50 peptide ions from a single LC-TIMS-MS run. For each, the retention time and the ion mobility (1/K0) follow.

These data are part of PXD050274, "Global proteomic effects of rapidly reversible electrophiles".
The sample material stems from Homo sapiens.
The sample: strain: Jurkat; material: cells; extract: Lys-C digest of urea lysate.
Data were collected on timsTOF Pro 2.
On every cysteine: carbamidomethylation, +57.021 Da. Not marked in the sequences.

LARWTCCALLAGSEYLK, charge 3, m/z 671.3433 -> 1/K0 0.925, RT 38.1 min
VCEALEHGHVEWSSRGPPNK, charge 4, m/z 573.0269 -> 1/K0 0.839, RT 22.3 min
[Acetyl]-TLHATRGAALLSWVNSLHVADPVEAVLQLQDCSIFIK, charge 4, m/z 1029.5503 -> 1/K0 0.989, RT 55.6 min
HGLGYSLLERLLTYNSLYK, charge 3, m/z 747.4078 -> 1/K0 0.971, RT 46.0 min
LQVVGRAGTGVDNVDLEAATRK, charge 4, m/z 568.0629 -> 1/K0 0.833, RT 27.5 min
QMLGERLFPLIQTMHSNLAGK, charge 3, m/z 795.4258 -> 1/K0 1.043, RT 41.5 min
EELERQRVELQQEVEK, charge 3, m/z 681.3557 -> 1/K0 0.906, RT 24.1 min
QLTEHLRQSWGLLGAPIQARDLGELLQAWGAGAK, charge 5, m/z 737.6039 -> 1/K0 0.954, RT 48.5 min
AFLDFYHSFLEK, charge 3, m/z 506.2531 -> 1/K0 0.807, RT 43.8 min
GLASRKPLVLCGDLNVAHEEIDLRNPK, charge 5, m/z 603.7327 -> 1/K0 0.886, RT 31.0 min
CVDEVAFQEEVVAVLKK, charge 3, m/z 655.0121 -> 1/K0 0.906, RT 42.2 min
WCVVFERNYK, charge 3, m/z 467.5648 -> 1/K0 0.788, RT 30.5 min
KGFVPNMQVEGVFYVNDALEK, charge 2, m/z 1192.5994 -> 1/K0 1.269, RT 40.9 min
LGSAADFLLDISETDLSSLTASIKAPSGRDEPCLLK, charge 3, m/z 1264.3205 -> 1/K0 1.245, RT 53.7 min
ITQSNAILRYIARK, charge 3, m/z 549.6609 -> 1/K0 0.829, RT 30.0 min
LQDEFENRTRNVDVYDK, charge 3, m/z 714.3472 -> 1/K0 0.903, RT 24.3 min
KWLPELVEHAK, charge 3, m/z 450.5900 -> 1/K0 0.756, RT 28.2 min
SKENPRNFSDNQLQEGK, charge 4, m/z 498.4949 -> 1/K0 0.785, RT 18.1 min
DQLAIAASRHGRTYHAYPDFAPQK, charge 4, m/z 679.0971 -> 1/K0 0.941, RT 25.2 min
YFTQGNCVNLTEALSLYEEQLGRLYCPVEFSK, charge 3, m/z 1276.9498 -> 1/K0 1.201, RT 53.1 min
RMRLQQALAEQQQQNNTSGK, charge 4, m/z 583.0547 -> 1/K0 0.858, RT 20.5 min
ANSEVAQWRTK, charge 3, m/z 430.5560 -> 1/K0 0.720, RT 19.4 min
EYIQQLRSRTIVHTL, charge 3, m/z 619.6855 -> 1/K0 0.851, RT 29.0 min
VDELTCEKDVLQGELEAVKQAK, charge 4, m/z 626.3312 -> 1/K0 0.890, RT 36.7 min
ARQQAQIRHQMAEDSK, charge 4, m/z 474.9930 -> 1/K0 0.763, RT 12.6 min
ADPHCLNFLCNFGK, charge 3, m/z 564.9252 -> 1/K0 0.786, RT 36.8 min
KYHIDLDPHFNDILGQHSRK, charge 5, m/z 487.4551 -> 1/K0 0.801, RT 30.3 min
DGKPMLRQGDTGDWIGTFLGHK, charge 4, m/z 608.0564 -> 1/K0 0.878, RT 37.6 min
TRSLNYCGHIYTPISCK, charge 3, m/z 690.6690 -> 1/K0 0.918, RT 26.0 min
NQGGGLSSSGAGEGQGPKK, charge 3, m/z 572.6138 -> 1/K0 0.808, RT 13.7 min
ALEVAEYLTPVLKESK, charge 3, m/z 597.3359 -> 1/K0 0.873, RT 39.8 min
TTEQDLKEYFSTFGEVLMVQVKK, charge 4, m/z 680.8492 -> 1/K0 0.897, RT 48.0 min
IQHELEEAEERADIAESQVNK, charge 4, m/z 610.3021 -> 1/K0 0.859, RT 29.5 min
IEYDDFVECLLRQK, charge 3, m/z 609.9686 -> 1/K0 0.864, RT 43.6 min
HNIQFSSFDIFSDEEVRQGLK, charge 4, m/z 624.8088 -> 1/K0 0.837, RT 38.9 min
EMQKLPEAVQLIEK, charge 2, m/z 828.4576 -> 1/K0 1.060, RT 33.7 min
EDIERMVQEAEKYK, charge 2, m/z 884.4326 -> 1/K0 1.054, RT 33.0 min
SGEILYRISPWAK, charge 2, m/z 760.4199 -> 1/K0 1.036, RT 35.0 min
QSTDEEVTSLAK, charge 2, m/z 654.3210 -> 1/K0 0.942, RT 23.7 min
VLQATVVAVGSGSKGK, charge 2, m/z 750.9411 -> 1/K0 1.088, RT 23.5 min
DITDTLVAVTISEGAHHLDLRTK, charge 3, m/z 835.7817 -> 1/K0 1.062, RT 43.1 min
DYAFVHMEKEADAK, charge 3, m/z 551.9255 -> 1/K0 0.807, RT 26.5 min
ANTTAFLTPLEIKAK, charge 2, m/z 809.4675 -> 1/K0 1.073, RT 34.9 min
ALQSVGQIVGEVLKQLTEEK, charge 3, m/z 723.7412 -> 1/K0 0.958, RT 56.5 min
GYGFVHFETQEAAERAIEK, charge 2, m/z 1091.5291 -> 1/K0 1.269, RT 31.0 min
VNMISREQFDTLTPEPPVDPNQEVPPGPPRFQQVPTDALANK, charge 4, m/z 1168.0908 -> 1/K0 0.970, RT 38.3 min
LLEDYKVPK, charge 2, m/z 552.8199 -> 1/K0 0.900, RT 24.9 min
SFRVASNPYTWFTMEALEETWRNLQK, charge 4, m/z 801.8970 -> 1/K0 0.943, RT 51.8 min
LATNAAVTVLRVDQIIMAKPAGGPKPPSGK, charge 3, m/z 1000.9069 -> 1/K0 1.174, RT 37.4 min
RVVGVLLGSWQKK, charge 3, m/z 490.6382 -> 1/K0 0.824, RT 28.6 min